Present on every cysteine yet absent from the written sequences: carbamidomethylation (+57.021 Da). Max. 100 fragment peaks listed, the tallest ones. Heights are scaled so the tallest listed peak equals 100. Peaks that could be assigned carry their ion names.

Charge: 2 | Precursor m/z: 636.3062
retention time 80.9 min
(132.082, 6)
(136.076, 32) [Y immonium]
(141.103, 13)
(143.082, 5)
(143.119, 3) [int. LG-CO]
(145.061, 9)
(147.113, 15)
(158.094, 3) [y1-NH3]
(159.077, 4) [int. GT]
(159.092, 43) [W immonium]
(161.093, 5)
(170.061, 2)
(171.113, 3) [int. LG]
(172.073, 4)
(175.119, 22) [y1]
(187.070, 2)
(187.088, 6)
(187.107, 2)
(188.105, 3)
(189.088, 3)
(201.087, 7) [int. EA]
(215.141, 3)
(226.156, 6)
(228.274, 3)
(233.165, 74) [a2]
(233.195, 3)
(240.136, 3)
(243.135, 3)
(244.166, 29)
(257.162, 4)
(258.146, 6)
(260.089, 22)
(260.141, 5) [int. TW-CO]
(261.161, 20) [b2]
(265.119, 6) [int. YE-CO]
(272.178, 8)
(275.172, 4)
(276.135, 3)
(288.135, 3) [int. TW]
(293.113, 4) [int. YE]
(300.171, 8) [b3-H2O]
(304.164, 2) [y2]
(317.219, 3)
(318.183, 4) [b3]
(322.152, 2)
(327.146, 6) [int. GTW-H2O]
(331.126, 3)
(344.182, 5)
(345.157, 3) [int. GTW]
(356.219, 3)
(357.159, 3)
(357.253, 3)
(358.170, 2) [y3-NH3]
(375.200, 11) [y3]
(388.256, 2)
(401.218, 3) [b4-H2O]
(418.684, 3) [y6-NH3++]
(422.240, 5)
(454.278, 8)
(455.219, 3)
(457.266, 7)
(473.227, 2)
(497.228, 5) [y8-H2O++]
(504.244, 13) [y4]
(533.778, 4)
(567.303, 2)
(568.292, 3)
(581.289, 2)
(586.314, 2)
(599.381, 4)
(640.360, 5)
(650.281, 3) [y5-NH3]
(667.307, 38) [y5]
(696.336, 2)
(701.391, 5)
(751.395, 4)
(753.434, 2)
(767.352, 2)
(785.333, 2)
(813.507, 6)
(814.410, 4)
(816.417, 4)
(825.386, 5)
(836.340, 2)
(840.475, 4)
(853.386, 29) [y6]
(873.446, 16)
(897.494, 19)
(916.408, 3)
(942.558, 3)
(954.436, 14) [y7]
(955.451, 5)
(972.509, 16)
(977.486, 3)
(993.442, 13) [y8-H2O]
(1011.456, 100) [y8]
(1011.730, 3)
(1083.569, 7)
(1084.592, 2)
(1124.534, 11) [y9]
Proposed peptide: FLGTWYEAER (0.99)
Mods: none
Chemical formula: C60H82N14O17
Precursor mass error: -0.3 ppm
Share of listed intensity explained: 58%
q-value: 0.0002
Organism: Bombyx mori
Order not fixed by the main ion series: none
Further peaks fit a co-eluting peptide: STWGSLWHGIK, charge 2, m/z 636.33; its peaks: 147.11: y1, 189.09: b2, 317.22: y3, 454.28: y4, 640.36: y5, 840.48: y7, 897.49: y8, 955.45: b8, 1083.57: y9

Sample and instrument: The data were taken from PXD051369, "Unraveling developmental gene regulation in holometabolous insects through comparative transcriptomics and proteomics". The sample analysed here came from Bombyx mori. Sample conditions: material: whole animal; time: pupa, day 3 post-pupation; stage: pupa. The protein sample was treated with trypsin for digestion. The fragmentation method was HCD, and the measurements were made on Orbitrap Exploris 480.